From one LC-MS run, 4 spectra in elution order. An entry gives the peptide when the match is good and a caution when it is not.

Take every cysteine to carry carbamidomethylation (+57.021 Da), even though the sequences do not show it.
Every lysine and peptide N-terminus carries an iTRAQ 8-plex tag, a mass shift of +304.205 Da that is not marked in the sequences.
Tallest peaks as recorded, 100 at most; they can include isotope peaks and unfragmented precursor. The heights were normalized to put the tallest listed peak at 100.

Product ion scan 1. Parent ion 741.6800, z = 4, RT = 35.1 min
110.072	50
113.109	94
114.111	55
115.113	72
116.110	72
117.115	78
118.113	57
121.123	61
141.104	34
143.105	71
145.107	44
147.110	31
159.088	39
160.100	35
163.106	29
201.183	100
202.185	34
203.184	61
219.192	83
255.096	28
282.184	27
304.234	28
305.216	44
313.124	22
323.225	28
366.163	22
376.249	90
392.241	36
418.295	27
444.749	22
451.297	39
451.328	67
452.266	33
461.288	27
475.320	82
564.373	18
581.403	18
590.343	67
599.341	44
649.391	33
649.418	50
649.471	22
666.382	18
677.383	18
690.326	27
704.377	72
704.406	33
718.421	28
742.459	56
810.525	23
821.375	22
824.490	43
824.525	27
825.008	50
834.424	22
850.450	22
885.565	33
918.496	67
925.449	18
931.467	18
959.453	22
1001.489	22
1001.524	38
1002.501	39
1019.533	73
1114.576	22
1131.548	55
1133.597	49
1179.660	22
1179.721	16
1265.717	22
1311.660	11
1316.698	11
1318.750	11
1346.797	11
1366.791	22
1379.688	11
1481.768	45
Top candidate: AVN[+0.9840]NVN[+0.9840]TIIAPALIGKDPTK (70%) / other (30%)
Precursor neutral mass: 2962.691 Da
Peak annotations: 113.109 tag reporter, 114.111 tag reporter, 115.113 tag reporter, 116.110 tag reporter, 117.115 tag reporter, 118.113 tag reporter, 121.123 tag reporter, 282.184 int(IAP), 376.249 b1, 475.320 b2, 590.343 b3, 649.418 y3, 704.377 b4, 824.525 y10^2, 918.496 b6, 1001.524 b7-H2O, 1002.501 b7-NH3, 1019.533 b7, 1179.721 y5-NH3

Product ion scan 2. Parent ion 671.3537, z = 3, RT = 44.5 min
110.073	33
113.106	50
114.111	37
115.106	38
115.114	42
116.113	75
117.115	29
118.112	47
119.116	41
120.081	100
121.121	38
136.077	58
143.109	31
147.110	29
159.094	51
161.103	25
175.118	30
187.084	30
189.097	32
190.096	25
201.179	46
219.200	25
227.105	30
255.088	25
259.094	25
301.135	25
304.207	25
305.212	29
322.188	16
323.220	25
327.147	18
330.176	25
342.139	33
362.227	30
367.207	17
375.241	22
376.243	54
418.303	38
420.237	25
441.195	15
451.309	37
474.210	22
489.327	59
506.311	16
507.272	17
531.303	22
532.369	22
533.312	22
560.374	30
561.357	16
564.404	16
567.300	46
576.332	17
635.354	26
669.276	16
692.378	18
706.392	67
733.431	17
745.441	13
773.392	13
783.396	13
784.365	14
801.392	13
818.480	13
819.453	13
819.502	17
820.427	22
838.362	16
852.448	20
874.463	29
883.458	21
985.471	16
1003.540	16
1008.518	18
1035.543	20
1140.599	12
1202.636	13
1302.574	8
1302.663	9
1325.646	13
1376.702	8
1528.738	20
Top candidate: AIAQSN[+0.9840]SSEIAEALFR (50%) / AIAQSNSSEIAEALFR at M+1 (30%) / AIAQ[+0.9840]SNSSEIAEALFR (5%)
The 1 Da shift has two readings: isotope or deamidation.
Source protein: Zinc finger ZPR1-type domain-containing protein (Ahy_A04g020243, A0A445DHB3)
Precursor neutral mass: 2011.039 Da
Peak annotations for the leading candidate: 113.106 tag reporter, 114.111 tag reporter, 115.106 tag reporter, 115.114 tag reporter, 116.113 tag reporter, 117.115 tag reporter, 118.112 tag reporter, 119.116 tag reporter, 121.121 tag reporter, 175.118 y1, 305.212 intact tag, 322.188 y2, 376.243 b1, 489.327 b2, 506.311 y4, 532.369 a3, 560.374 b3, 635.354 y5, 706.392 y6, 1035.543 y9

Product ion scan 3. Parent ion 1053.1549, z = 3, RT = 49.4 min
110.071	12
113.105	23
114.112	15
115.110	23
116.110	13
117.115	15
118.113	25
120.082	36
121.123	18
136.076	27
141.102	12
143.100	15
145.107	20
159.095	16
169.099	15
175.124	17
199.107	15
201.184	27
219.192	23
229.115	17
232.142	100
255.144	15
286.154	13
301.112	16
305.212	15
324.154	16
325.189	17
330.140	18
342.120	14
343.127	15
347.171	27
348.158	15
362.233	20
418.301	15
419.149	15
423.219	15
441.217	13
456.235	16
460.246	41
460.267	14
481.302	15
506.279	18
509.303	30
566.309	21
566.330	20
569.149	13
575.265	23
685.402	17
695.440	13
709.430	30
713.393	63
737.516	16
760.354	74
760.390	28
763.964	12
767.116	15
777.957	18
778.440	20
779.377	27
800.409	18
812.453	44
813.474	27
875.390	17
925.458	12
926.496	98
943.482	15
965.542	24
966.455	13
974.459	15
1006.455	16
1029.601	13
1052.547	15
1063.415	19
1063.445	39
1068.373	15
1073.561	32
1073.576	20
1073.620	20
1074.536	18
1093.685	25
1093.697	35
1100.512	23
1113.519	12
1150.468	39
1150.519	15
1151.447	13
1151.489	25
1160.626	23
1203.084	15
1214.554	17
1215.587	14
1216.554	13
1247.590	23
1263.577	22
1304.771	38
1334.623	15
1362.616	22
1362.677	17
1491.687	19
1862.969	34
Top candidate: GFGFVNFSSDESASSALSGMDGQDLN[+0.9840]GR (80%) / other (20%)
Precursor neutral mass: 3156.443 Da
Peak annotations: 113.105 tag reporter, 114.112 tag reporter, 115.110 tag reporter, 116.110 tag reporter, 117.115 tag reporter, 118.113 tag reporter, 232.142 y2, 301.112 int(DGQ), 305.212 intact tag, 330.140 y3-NH3, 347.171 y3, 362.233 b1, 460.246 y4, 481.302 a2, 509.303 b2, 566.330 b3, 685.402 a4, 713.393 b4, 760.354 y7, 812.453 b5, 875.390 y8, 926.496 b6, 1063.445 y10, 1073.576 b7, 1150.468 y11, 1160.626 b8, 1263.577 y12, 1334.623 y13, 1362.677 b10, 1491.687 b11

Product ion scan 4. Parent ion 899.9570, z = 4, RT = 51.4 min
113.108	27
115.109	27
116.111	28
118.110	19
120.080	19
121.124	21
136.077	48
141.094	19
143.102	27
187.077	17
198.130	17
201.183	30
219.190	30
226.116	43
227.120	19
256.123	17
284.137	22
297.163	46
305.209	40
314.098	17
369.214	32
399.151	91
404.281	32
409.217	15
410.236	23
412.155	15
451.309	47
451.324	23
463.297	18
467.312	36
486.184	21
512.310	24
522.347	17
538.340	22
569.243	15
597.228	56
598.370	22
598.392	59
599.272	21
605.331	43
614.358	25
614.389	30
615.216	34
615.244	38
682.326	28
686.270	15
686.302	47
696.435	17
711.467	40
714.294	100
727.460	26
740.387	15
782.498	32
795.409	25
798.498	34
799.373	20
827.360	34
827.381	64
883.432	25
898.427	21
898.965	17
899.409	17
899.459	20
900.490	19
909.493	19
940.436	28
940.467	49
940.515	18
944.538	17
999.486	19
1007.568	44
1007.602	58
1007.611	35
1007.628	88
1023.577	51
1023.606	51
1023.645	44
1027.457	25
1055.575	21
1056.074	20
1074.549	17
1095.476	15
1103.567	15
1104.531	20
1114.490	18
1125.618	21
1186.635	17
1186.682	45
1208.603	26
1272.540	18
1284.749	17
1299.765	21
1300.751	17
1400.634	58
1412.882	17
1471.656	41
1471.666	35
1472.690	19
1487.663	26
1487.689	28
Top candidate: WNYDGSSTGQAPGEDSEVILYP[+15.9949]QAIFK (65%) / other (35%)
Precursor neutral mass: 3595.799 Da
Peak annotations: 113.108 tag reporter, 115.109 tag reporter, 116.111 tag reporter, 118.110 tag reporter, 136.077 Imm-Y, 226.116 int(APG), 305.209 intact tag, 399.151 int(PGED), 451.324 y1, 463.297 a1, 486.184 int(PGEDS), 512.310 y6^2, 598.392 y2, 605.331 b2, 711.467 y3, 740.387 a3, 782.498 y4, 883.432 b4, 940.436 b5, 1023.606 y6, 1027.457 b6, 1114.490 b7, 1186.682 y7, 1299.765 y8, 1400.634 b10, 1471.666 b11

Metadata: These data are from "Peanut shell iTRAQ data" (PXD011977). The sample analysed here came from Arachis hypogaea. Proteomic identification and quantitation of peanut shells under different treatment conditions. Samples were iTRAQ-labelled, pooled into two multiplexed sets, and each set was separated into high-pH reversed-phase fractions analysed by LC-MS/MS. Conditions of this sample: run type: fraction series; material: shell; extract: high-pH reversed-phase peptide fraction; itraq channels: mixed treatment conditions. Proteolytic enzyme: trypsin. Spectra were acquired on TripleTOF 5600.